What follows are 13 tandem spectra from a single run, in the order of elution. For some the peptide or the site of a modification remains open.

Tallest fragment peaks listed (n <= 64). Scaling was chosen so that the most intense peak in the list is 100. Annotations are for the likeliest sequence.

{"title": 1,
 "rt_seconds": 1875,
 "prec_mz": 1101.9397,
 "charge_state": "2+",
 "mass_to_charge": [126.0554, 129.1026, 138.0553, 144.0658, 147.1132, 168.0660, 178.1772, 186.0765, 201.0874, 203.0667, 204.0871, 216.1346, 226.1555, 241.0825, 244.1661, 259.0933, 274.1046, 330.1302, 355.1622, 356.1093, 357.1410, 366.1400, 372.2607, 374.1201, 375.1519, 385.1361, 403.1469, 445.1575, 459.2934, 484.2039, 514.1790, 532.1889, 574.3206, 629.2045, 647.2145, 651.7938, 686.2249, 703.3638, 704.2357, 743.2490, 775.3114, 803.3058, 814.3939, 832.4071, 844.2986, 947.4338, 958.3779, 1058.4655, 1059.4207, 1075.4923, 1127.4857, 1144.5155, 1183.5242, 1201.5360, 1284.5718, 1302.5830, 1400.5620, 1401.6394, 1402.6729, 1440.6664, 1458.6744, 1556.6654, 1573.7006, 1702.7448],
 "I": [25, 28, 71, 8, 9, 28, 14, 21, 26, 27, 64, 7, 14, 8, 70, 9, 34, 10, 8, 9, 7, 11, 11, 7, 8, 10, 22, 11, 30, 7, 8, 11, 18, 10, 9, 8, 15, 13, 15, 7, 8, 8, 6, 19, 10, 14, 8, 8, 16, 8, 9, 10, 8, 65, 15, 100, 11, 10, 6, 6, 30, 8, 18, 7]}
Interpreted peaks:
147.1132 → y1 +K
244.1661 → y2 +P
372.2607 → y3 +K
459.2934 → y4 +S
574.3206 → y5 +D
703.3638 → y6 +E
832.4071 → y7 +E
947.4338 → y8 +D
1075.4923 → y9 +Q
1400.5620 → y12 +TGS(ph)
203.0667 → b2 +SD
274.1046 → b3 +A
403.1469 → b4 +E
532.1889 → b5 +E
647.2145 → b6 +D
704.2357 → b7 +G
803.3058 → b8 +V
129.1026 → y1-H2O
226.1555 → y2-H2O
814.3939 → y7-H2O
1058.4655 → y9-NH3
1144.5155 → y10-H3PO4
1201.5360 → y11-H3PO4
1302.5830 → y12-H3PO4
651.7938 → y12-H3PO4++
1458.6744 → y14-H3PO4
1573.7006 → y15-H3PO4
1702.7448 → y16-H3PO4
385.1361 → b4-H2O
514.1790 → b5-H2O
629.2045 → b6-H2O
686.2249 → b7-H2O
375.1519 → a4
775.3114 → a8
201.0874 → AE internal
216.1346 → SK internal
241.0825 → EE-H2O internal
259.0933 → EE internal
330.1302 → AEE internal
356.1093 → EED-H2O internal
374.1201 → EED internal
445.1575 → DAEE internal
Shortlist:
- SDAEEDGVTGS(ph)QDEEDSKPK: 98%
Bond coverage: 16 of 19

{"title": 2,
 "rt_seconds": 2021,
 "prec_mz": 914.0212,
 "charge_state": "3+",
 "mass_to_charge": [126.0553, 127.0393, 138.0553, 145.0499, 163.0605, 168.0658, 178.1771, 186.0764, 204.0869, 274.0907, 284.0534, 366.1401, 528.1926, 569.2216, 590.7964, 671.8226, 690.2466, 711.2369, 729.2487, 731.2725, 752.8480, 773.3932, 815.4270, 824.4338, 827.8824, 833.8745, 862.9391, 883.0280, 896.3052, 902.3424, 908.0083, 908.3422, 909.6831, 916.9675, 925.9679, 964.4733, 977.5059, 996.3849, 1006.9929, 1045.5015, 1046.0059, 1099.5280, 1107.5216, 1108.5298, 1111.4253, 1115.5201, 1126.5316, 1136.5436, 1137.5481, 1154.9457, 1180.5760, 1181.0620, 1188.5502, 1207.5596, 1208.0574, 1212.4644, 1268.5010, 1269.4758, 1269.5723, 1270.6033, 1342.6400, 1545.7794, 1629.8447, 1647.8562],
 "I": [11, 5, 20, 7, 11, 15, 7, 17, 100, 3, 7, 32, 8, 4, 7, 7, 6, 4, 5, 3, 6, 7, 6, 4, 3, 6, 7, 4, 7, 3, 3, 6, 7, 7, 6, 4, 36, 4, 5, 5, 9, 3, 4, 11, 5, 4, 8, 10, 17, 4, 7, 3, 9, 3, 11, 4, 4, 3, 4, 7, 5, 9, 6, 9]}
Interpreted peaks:
902.3424 → y16++
996.3849 → y18++ +TS
1111.4253 → y20++ +TE
1154.9457 → y21++ +S
1212.4644 → y22++ +D
1269.4758 → y23++ +N
731.2725 → b7-H2O
908.0083 → precursor-H2O+++
908.3422 → precursor-NH3+++
Shortlist:
- MANDSTETSEAGEEEEDHEGDSENK: 90%
Bond coverage: 6 of 24

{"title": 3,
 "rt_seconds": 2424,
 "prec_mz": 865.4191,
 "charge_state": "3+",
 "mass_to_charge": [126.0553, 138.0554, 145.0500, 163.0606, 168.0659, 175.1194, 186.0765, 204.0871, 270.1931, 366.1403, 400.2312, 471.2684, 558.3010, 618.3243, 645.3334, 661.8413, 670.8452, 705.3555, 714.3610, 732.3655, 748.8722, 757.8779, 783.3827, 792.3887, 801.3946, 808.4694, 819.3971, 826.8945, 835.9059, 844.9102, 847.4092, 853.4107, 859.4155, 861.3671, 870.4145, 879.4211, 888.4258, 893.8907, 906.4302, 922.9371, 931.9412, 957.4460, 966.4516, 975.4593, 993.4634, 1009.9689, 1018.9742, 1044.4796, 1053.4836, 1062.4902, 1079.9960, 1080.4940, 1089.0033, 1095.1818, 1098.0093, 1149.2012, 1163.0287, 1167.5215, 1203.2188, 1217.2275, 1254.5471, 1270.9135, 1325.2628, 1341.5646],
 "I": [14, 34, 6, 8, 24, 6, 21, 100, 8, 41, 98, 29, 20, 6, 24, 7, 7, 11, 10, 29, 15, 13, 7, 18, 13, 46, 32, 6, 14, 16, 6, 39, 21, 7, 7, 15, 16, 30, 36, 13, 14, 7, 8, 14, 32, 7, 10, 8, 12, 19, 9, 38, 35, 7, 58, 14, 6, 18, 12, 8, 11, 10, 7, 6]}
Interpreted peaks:
175.1194 → y1 +R
400.2312 → y3 +PQ
471.2684 → y4 +A
558.3010 → y5 +S
645.3334 → y6 +S
732.3655 → y7 +S
819.3971 → y8 +S
906.4302 → y9 +S
993.4634 → y10 +S
1080.4940 → y11 +S
1167.5215 → y12 +S
1254.5471 → y13 +S
893.8907 → y19++
1163.0287 → y25++
270.1931 → b2 +RL
808.4694 → b8
670.8452 → b14++
714.3610 → b15++ +S
757.8779 → b16++ +S
801.3946 → b17++ +S
844.9102 → b18++ +S
888.4258 → b19++ +S
931.9412 → b20++ +S
975.4593 → b21++ +S
1018.9742 → b22++ +S
1062.4902 → b23++ +S
1098.0093 → b24++ +A
618.3243 → b13-H2O++
661.8413 → b14-H2O++
705.3555 → b15-H2O++
748.8722 → b16-H2O++
792.3887 → b17-H2O++
835.9059 → b18-H2O++
879.4211 → b19-H2O++
922.9371 → b20-H2O++
966.4516 → b21-H2O++
1009.9689 → b22-H2O++
1053.4836 → b23-H2O++
1089.0033 → b24-H2O++
859.4155 → precursor-H2O+++
Shortlist:
- RLPSGPSLPSSSSSSSSSSSSSSAPQR: 90%
Bond coverage: 14 of 26

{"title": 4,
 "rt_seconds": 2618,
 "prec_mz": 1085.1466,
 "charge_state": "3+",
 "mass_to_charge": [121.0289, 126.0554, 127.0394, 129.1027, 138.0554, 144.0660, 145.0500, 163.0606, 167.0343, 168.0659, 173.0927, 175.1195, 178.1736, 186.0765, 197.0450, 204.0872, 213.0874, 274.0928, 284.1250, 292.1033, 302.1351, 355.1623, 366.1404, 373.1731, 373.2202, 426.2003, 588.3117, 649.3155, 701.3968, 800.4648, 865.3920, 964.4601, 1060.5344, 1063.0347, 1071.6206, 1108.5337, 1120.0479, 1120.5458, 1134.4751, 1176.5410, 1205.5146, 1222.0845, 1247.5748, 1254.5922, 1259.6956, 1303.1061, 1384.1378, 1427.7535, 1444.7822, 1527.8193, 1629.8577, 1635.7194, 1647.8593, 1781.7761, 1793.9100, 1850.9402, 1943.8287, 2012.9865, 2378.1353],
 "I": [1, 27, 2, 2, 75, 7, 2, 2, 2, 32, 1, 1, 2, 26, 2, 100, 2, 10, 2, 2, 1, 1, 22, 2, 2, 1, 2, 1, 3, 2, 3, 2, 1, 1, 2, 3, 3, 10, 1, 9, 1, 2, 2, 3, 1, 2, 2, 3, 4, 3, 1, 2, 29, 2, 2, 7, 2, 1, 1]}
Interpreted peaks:
649.3155 → y6
865.3920 → y8 +SE
964.4601 → y9 +V
1176.5410 → y11 +PD
173.0927 → b2 +AT
302.1351 → b3 +E
373.1731 → b4 +A
1247.5748 → b13
129.1027 → y1-H2O
284.1250 → b3-H2O
355.1623 → b4-H2O
426.2003 → b5-H2O
Shortlist:
- ATEAAPQPHEASGEAEATEQ(deam)APDVSEQADTSK: 30%
- ATEAAPQ(deam)PHEASGEAEATEQAPDVSEQADTSK: 25%
- ATEAAPQPHEASGEAEATEQAPDVSEQADTSK picked at isotope +1: 25%

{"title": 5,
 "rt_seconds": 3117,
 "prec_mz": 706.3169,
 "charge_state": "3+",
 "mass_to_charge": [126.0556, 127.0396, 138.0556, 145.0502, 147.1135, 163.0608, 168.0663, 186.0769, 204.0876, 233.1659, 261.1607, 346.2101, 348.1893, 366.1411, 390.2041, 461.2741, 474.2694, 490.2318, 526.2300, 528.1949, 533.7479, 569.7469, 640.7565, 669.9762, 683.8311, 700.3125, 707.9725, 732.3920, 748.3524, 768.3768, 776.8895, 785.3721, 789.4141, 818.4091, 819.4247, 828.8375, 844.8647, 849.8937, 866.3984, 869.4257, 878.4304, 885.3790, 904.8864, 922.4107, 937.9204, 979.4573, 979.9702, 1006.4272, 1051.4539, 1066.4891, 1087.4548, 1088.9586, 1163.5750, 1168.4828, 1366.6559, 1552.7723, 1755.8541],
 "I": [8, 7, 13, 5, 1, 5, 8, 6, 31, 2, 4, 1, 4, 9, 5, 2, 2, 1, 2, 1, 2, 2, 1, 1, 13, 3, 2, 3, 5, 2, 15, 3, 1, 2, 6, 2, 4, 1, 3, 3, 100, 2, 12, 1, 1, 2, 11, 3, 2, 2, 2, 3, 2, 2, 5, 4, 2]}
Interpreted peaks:
147.1135 → y1 +K
348.1893 → y3 +SN
461.2741 → y4 +I
732.3920 → y7 +N(deam)GV
819.4247 → y8 +S
979.4573 → y9 +C(cam)
490.2318 → y9++
1066.4891 → y10 +S
533.7479 → y10++
700.3125 → y13++ +GFE
922.4107 → b9
1051.4539 → b10 +E
526.2300 → b10++
569.7469 → b11++ +S
828.8375 → b16++
885.3790 → b17++ +I
640.7565 → b12-H2O++
Shortlist:
- SSTAHFSGFESC(cam)SN(deam)GVISNK: 85%
Bond coverage: 9 of 19

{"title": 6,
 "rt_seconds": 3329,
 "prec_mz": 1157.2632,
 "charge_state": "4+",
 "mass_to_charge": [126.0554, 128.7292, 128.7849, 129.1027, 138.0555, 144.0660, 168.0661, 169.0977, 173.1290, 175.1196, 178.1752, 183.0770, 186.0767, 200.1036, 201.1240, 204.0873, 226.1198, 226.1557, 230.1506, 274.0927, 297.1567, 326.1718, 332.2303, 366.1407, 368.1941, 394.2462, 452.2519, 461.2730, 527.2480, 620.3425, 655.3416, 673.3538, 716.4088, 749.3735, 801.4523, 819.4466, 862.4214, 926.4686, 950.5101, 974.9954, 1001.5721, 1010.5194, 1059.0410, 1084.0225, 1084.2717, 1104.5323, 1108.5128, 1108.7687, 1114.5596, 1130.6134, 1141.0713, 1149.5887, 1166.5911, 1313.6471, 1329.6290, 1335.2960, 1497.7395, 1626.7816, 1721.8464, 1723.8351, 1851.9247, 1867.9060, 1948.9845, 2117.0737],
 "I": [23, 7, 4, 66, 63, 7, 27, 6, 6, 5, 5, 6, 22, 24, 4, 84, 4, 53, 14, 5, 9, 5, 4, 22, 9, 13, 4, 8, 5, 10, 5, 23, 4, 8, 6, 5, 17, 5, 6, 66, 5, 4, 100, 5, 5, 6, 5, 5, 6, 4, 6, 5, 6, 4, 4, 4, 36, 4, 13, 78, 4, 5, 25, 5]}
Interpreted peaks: none
Shortlist: none found

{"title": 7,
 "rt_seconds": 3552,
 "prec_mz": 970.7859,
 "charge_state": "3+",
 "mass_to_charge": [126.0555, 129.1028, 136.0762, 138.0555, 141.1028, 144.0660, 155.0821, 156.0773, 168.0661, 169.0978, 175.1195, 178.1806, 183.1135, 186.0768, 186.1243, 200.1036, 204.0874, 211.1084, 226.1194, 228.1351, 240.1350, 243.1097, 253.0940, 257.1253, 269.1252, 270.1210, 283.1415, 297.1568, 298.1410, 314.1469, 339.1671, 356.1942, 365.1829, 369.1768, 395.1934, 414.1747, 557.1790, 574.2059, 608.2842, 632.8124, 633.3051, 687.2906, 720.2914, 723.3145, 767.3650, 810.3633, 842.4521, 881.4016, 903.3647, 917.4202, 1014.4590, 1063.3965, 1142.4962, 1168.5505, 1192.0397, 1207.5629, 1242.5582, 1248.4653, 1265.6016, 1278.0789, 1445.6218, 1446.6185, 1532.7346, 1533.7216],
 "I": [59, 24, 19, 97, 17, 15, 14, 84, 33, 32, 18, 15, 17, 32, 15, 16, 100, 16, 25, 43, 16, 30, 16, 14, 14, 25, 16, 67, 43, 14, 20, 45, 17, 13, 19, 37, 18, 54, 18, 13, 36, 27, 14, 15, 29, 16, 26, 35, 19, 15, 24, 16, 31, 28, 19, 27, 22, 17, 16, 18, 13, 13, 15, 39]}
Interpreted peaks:
156.0773 → y1 +H
270.1210 → y2 +N
414.1747 → y4 +GS
574.2059 → y5 +C(cam)
687.2906 → y6 +I
903.3647 → y8 +SE
1063.3965 → y9 +C(cam)
1142.4962 → y20++
1192.0397 → y21++ +V
1242.5582 → y22++ +T
1278.0789 → y23++ +A
228.1351 → b2 +LN
356.1942 → b3 +Q
253.0940 → y2-NH3
557.1790 → y5-NH3
211.1084 → b2-NH3
339.1671 → b3-NH3
314.1469 → NQA internal
136.0762 → imm. Y
Shortlist:
- LNQATVTSNRPGLFYGQC(cam)SEIC(cam)GSNH: 99%
Bond coverage: 12 of 25

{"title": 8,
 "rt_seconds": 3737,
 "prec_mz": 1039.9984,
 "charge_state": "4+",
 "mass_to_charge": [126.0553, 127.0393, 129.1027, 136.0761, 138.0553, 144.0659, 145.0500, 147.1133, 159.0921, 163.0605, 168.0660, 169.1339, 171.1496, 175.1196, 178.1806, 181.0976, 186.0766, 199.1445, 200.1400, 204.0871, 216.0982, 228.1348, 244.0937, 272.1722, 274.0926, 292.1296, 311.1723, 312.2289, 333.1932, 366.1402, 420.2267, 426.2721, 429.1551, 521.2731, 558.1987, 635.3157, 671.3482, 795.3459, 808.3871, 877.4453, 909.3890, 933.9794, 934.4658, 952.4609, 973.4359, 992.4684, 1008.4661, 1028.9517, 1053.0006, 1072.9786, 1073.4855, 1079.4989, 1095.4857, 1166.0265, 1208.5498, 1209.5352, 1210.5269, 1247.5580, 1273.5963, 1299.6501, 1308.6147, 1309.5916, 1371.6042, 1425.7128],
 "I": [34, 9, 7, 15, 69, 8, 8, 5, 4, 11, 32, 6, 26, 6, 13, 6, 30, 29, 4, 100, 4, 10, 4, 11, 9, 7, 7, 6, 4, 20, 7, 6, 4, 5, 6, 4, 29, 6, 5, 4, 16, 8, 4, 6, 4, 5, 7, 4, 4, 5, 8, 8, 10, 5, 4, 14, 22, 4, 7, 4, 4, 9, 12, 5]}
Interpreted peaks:
147.1133 → y1 +K
333.1932 → y2 +W
420.2267 → y3 +S
521.2731 → y4 +T
635.3157 → y5 +N
795.3459 → y6 +C(cam)
909.3890 → y7 +N
1008.4661 → y8 +V
1095.4857 → y9 +S
1210.5269 → y10 +N(deam)
1309.5916 → y11 +V
199.1445 → b2 +VV
312.2289 → b3 +L
426.2721 → b4 +N
129.1027 → y1-H2O
1209.5352 → y21-H2O++
171.1496 → a2
311.1723 → NPV internal
429.1551 → NPGC(cam) internal
558.1987 → PGC(cam)NE internal
159.0921 → imm. W
Shortlist:
- VVLNPVNAGQPLHASSHQLVDNPGC(cam)NEVN(deam)SVNC(cam)NTSWK: 15%
- VVLNPVNAGQPLHASSHQ(deam)LVDNPGC(cam)NEVNSVNC(cam)NTSWK: 15%
- VVLNPVNAGQ(deam)PLHASSHQLVDNPGC(cam)NEVNSVNC(cam)NTSWK: 15%
- VVLNPVN(deam)AGQPLHASSHQLVDNPGC(cam)NEVNSVNC(cam)NTSWK: 15%
The fragments leave the site open.

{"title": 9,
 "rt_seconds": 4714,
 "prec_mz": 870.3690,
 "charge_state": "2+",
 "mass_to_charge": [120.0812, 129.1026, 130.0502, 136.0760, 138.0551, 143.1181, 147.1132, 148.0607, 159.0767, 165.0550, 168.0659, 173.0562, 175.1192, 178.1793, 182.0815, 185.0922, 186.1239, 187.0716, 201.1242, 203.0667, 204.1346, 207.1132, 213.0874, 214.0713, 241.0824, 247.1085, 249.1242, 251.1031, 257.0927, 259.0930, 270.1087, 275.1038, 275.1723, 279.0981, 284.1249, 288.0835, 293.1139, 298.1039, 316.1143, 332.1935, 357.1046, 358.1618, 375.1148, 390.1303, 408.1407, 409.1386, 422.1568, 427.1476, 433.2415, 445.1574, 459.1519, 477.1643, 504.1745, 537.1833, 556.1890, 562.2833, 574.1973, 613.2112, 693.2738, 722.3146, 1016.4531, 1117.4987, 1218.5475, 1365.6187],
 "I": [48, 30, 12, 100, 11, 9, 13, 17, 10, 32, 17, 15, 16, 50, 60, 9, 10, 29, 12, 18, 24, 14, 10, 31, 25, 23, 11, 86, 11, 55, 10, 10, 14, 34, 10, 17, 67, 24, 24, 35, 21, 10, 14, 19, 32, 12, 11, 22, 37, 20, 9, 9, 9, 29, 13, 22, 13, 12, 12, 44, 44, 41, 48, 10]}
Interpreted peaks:
147.1132 → y1 +K
204.1346 → y2 +G
275.1723 → y3 +A
332.1935 → y4 +G
433.2415 → y5 +T
562.2833 → y6 +E
722.3146 → y7 +C(cam)
1016.4531 → y9 +FF
1117.4987 → y10 +T
1218.5475 → y11 +T
1365.6187 → y12 +F
173.0562 → b2 +GD
288.0835 → b3 +D
375.1148 → b4 +S
129.1026 → y1-H2O
186.1239 → y2-H2O
357.1046 → b4-H2O
504.1745 → b5-H2O
120.0812 → imm. F
Shortlist:
- GDDSFTTFFC(cam)ETGAGK: 99%
Bond coverage: 13 of 15

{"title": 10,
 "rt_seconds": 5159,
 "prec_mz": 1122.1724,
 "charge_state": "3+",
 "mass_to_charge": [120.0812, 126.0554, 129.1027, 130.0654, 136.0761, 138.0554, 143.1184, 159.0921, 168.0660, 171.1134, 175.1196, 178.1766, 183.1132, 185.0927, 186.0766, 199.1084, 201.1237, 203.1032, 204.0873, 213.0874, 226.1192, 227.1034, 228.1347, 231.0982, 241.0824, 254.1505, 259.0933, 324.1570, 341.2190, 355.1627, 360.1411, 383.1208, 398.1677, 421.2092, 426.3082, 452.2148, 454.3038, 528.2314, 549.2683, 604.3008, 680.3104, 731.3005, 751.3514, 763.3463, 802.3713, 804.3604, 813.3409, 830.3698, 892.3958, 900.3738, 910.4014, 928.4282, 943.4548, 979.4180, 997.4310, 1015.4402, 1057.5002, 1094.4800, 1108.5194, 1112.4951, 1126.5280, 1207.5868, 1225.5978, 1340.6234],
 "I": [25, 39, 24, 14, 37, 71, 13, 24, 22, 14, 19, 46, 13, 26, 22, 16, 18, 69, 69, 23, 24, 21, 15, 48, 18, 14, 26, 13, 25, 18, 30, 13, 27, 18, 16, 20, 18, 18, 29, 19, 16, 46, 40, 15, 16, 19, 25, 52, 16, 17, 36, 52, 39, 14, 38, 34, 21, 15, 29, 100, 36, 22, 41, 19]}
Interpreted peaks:
203.1032 → y2 +SP
1015.4402 → y9
1112.4951 → y10 +P
226.1192 → b3 +PAG
398.1677 → b5 +GD
731.3005 → b8 +FGE
830.3698 → b9 +V
943.4548 → b10 +L
1057.5002 → b11 +N
185.0927 → y2-H2O
900.3738 → y8-H2O
997.4310 → y9-H2O
1094.4800 → y10-H2O
1126.5280 → b12-H2O
802.3713 → a9
324.1570 → EPP internal
355.1627 → PEQ internal
421.2092 → EPPP internal
452.2148 → PPEQ internal
549.2683 → PPPEQ internal
680.3104 → PPPEQM internal
120.0812 → imm. F
Shortlist:
- PAGGDFGEVLNSTANATSTMTTEPPPEQMTESP: 90%
Bond coverage: 9 of 32

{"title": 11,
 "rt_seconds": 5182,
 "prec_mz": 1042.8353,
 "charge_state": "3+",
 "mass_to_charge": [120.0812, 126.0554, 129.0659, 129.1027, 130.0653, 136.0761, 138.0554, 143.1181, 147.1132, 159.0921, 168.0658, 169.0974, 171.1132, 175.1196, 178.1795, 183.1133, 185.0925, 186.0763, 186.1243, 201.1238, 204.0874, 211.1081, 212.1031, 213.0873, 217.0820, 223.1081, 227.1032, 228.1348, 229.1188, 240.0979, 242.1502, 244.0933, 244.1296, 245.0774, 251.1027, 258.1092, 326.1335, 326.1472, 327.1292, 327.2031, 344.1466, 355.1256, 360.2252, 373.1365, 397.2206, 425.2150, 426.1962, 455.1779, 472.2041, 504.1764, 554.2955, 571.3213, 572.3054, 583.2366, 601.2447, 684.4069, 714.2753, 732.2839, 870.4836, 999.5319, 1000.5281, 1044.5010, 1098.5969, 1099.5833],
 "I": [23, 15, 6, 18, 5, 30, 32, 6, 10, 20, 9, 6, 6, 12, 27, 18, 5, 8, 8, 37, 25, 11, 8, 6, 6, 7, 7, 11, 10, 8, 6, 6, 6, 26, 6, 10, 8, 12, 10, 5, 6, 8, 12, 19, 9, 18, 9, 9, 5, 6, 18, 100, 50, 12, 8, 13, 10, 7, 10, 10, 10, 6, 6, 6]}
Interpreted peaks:
147.1132 → y1 +K
360.2252 → y3 +NV
571.3213 → y5 +PN
684.4069 → y6 +I
870.4836 → y7 +W
999.5319 → y8 +E
1098.5969 → y9 +V
229.1188 → b2 +EV
344.1466 → b3 +D
601.2447 → b5 +EQ
732.2839 → b6 +M
129.1027 → y1-H2O
554.2955 → y5-NH3
211.1081 → b2-H2O
326.1335 → b3-H2O
455.1779 → b4-H2O
583.2366 → b5-H2O
714.2753 → b6-H2O
201.1238 → a2
212.1031 → PN internal
217.0820 → DE-CO internal
223.1081 → SY-CO internal
228.1348 → LN internal
240.0979 → EQ-H2O internal
244.0933 → Q(deam)N internal
244.1296 → KN(deam) internal
245.0774 → DE internal
251.1027 → SY internal
258.1092 → EQ internal
326.1472 → PNN internal
327.2031 → LNV internal
355.1256 → DEQ-H2O internal
373.1365 → DEQ internal
425.2150 → PNNV internal
472.2041 → VDEQ internal
504.1764 → DEQM internal
120.0812 → imm. F
136.0761 → imm. Y
159.0921 → imm. W
1000.5281 → y8 isotope
Shortlist:
- EVDEQMLNVQ(deam)NKN(deam)SSYFVEWIPNNVK: 15%
- EVDEQMLNVQN(deam)KN(deam)SSYFVEWIPNNVK: 15%
- EVDEQMLNVQ(deam)N(deam)KNSSYFVEWIPNNVK: 15%
- EVDEQMLN(deam)VQNKN(deam)SSYFVEWIPNNVK: 10%
The fragments leave the site open.

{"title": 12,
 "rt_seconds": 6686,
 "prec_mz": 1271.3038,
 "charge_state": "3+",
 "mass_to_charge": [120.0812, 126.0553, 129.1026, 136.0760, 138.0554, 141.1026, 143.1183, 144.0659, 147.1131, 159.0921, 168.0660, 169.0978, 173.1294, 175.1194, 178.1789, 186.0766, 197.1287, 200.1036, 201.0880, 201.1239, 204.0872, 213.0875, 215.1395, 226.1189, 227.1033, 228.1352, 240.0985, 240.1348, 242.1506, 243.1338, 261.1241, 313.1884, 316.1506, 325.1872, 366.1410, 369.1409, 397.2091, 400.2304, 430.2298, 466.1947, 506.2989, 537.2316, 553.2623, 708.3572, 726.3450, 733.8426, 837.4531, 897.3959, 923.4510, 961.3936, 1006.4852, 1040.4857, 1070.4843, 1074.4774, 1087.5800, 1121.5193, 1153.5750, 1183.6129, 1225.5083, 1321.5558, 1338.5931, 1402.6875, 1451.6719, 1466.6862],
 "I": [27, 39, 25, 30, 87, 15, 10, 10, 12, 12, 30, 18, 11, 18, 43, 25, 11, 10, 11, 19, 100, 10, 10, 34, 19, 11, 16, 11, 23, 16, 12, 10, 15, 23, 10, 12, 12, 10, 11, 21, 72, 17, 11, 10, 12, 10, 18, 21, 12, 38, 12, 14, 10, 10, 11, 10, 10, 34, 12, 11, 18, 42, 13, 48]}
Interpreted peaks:
147.1131 → y1 +K
506.2989 → y4 +PYV
708.3572 → y6 +SD
923.4510 → y9 +GGT
1070.4843 → y10 +M(ox)
1466.6862 → y14
733.8426 → y14++
201.1239 → b2 +SL
316.1506 → b3 +D
1225.5083 → b10
1338.5931 → b11 +L
1451.6719 → b12 +L
129.1026 → y1-H2O
1006.4852 → y10-CH4SO
1121.5193 → y11-CH4SO
1402.6875 → y14-CH4SO
173.1294 → a2
313.1884 → IQA internal
397.2091 → PALD internal
120.0812 → imm. F
136.0760 → imm. Y
Shortlist:
- SLDYDFQNNQLLVGIIQAAELPALDM(ox)GGTSDPYVK: 90%
Bond coverage: 11 of 34

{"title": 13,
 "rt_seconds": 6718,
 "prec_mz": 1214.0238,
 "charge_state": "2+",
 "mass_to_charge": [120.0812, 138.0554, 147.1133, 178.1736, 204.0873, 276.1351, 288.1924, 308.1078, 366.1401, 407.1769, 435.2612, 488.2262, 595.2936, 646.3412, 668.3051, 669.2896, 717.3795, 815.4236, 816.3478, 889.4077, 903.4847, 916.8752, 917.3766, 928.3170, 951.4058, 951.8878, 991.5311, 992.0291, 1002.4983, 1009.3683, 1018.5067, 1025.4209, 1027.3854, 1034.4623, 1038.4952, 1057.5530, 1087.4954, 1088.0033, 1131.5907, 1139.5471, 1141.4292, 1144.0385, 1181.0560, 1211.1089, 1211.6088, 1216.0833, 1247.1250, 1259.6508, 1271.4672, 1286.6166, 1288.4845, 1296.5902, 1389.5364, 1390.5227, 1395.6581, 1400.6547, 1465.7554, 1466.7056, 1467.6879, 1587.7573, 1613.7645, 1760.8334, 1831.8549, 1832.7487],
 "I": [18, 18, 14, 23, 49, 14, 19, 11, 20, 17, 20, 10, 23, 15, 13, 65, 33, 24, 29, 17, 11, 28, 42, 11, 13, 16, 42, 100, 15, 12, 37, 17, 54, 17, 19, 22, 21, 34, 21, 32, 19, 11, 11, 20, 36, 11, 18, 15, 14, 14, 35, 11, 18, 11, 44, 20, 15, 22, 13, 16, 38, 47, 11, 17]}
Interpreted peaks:
288.1924 → y3 +VGL
435.2612 → y4 +F
595.2936 → y5 +C(cam)
1038.4952 → y9
1139.5471 → y10 +T
1286.6166 → y11 +F
1400.6547 → y12 +N
276.1351 → b3 +GFA
928.3170 → b8
1027.3854 → b9 +V
1141.4292 → b10 +N
1389.5364 → b12 +FT
1832.7487 → b16
1009.3683 → b9-H2O
1271.4672 → b11-NH3
407.1769 → C(cam)FV internal
120.0812 → imm. F
Shortlist:
- GFAFDC(cam)DDVNFTTDNLC(cam)FVGL: 90%
Bond coverage: 9 of 20

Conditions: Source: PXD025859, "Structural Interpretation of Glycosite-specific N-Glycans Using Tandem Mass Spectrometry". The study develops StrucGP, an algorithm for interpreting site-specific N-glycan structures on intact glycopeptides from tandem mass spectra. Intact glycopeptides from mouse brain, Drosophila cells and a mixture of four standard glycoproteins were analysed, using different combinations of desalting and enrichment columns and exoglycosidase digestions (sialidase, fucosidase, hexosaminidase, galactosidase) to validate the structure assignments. Recorded for this sample: organism: Mus musculus; material: brain; treatment: untreated; extract: MAX glycopeptide enrichment. The digest was prepared with trypsin. Acquisition: HCD on Orbitrap Fusion Lumos.